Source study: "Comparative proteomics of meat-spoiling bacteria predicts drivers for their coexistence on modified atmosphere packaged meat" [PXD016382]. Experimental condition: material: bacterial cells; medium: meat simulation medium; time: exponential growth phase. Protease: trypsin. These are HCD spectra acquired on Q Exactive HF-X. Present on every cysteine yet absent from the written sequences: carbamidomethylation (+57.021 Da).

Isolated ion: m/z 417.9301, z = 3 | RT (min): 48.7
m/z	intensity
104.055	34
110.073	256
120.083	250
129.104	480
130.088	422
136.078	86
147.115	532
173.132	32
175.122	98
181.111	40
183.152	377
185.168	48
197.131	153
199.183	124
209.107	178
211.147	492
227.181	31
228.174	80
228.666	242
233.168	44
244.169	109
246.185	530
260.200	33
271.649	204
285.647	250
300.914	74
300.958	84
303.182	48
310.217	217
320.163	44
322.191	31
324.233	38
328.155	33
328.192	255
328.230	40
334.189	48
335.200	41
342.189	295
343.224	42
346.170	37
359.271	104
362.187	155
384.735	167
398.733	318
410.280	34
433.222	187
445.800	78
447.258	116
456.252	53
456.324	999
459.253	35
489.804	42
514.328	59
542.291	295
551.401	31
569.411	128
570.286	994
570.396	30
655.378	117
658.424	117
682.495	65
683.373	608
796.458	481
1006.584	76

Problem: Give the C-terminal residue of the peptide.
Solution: Lysine, K.

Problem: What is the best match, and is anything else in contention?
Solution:
  (pyro)-QIHAHLLPIVK	very high, 99%

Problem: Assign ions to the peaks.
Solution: H immonium (110.073); y1-H2O (129.104); y1-NH3 (130.088); y1 (147.115); internal HA-CO (181.111); internal LP-CO (183.152); a2 (197.131); internal LL-CO (199.183); internal HA (209.107); internal LP (211.147); internal LL (227.181); y2-H2O (228.174); y4++ (228.666); y2 (246.185); b5++ (285.647); internal PIV (310.217); internal IHA (322.191); internal LLP (324.233); a3 (334.189); b6++ (342.189); y9+++ (343.224); internal HAH (346.170); y3 (359.271); b3 (362.187); b7++ (398.733); y7++ (410.280); b4 (433.222); y8++ (445.800); b8++ (447.258); y4 (456.324); internal IHAH (459.253); y9++ (514.328); a5 (542.291); y5 (569.411); b5 (570.286); a6 (655.378); y6 (682.495); b6 (683.373); b7 (796.458)